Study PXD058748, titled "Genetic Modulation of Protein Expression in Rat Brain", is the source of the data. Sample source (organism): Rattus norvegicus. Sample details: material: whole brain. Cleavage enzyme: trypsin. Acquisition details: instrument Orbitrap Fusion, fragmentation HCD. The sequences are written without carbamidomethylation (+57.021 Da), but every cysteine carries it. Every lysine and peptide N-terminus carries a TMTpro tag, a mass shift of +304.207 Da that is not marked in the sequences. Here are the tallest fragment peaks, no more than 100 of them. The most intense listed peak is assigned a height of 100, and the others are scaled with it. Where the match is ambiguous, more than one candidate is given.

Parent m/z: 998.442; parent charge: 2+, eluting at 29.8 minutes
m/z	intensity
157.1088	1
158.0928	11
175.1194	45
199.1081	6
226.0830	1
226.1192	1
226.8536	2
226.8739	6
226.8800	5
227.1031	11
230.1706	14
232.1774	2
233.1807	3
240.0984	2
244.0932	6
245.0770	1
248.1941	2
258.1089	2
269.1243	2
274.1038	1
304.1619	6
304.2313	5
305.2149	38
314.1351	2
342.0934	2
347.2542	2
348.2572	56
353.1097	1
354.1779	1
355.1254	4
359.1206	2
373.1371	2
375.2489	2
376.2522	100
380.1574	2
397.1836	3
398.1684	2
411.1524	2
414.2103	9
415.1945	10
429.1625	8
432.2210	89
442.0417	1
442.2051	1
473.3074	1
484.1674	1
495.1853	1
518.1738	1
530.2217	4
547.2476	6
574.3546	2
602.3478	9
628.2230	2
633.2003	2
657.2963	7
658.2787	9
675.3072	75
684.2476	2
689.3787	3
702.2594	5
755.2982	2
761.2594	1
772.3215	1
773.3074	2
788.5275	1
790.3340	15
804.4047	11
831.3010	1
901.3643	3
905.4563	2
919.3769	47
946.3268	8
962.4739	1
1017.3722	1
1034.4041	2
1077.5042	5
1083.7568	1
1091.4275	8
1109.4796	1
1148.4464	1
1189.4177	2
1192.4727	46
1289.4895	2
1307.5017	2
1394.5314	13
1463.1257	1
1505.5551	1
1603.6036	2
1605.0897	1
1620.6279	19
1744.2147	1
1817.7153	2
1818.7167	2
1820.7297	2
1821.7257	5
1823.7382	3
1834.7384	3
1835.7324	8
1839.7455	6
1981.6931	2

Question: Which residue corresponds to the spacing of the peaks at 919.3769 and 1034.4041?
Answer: The two peaks differ by 115.0272; this matches aspartate (D), residue mass 115.0269.

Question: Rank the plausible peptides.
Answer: APESDTGDEDQDQER
Confidence in the match: near certain, 99%

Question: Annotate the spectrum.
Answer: 376.2522 is b1, 432.2210 is y3, 675.3072 is y5, 348.2572 is a1, 919.3769 is y7, 1192.4727 is y10, 175.1194 is y1, 305.2149 is whole tag, 1620.6279 is y14, 790.3340 is y6, 1394.5314 is y12, 227.1031 is int. PE, 804.4047 is b5, 158.0928 is y1-NH3, 415.1945 is y3-NH3, 414.2103 is y3-H2O, 602.3478 is b3, 658.2787 is y5-NH3, 1091.4275 is y9, 429.1625 is int. PESD, 657.2963 is y5-H2O, 547.2476 is y4, 304.1619 is y2, 199.1081 is int. PE-CO, 244.0932 is int. DQ, 1077.5042 is b8, 530.2217 is y4-NH3, 355.1254 is int. EDQ-H2O, 689.3787 is b4, 901.3643 is y7-H2O, 905.4563 is b6, 314.1351 is int. PES, 359.1206 is int. DQD, 1034.4041 is y8, 258.1089 is int. QE, 773.3074 is y6-NH3, 1307.5017 is y11, 574.3546 is a3, 1289.4895 is y11-H2O, 373.1371 is int. EDQ, 240.0984 is int. QE-H2O, 1603.6036 is y14-NH3, 772.3215 is y6-H2O, 1017.3722 is y8-NH3, 1505.5551 is y13-H2O, 274.1038 is int. DTG, 245.0770 is int. DE, 157.1088 is y1-H2O, 473.3074 is b2, 962.4739 is b7

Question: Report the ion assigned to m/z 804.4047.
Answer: At m/z 804.4047 the ion is b5, which denotes the first 5 residues (APESD), charge 1+.

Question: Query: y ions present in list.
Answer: y1, y2, y3, y4, y5, y6, y7, y8, y9, y10, y11, y12 and y14.